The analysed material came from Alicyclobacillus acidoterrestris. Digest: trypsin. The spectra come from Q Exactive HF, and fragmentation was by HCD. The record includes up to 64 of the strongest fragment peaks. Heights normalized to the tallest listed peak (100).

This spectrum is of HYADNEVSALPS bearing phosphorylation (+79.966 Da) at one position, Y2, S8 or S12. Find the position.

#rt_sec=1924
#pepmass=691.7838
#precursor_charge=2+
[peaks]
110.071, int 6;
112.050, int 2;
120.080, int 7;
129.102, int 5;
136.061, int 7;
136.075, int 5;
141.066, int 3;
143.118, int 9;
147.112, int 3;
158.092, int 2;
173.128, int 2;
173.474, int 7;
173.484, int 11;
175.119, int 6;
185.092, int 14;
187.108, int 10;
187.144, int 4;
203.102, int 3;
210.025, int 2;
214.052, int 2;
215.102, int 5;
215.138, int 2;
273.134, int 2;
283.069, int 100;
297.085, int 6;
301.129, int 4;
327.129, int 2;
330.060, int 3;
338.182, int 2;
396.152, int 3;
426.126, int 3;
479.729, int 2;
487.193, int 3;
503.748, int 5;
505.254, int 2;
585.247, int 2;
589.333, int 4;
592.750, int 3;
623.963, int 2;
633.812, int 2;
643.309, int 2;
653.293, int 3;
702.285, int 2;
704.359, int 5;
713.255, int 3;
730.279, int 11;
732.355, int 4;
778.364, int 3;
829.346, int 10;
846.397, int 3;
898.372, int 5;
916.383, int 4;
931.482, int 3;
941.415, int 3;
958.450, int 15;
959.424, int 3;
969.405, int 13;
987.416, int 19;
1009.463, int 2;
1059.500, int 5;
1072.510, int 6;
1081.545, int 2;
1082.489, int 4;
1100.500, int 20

It sits on S12: HYADNEVSALPS[Phospho]. Compatible with y2+ at 283.069, b9+ at 987.416 and b10+ at 1100.500: S12. Not compatible: S8. y2+ at 283.069, b9+ at 987.416 and b10+ at 1100.500: consistent with S12, not with Y2.

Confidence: secure
Peak assignments:
283.069,y2+
396.152,y3+
653.293,y6+
301.129,b2+
487.193,b4+
730.279,b6+
829.346,b7+
916.383,b8+
987.416,b9+
1100.500,b10+
185.092,y2-H3PO4+
713.255,b6-NH3+
898.372,b8-H2O+
969.405,b9-H2O+
1082.489,b10-H2O+
273.134,a2+
702.285,a6+
959.424,a9+
1072.510,a10+
187.108,int. VS
110.071,imm H
136.075,imm Y